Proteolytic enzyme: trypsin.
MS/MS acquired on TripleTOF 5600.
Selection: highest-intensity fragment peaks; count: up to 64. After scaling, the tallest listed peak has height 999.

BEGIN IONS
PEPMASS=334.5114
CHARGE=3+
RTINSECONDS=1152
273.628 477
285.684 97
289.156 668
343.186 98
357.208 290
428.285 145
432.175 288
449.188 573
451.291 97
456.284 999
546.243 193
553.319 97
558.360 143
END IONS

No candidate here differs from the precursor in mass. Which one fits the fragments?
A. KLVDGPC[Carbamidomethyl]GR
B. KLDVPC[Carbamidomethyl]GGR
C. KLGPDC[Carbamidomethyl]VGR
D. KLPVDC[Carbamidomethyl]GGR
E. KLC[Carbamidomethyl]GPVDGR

Answer: B

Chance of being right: 99%
Annotated peaks:
  273.628 y5(2+)
  289.156 y3
  357.208 b3
  428.285 a4
  449.188 y4
  456.284 b4
  546.243 y5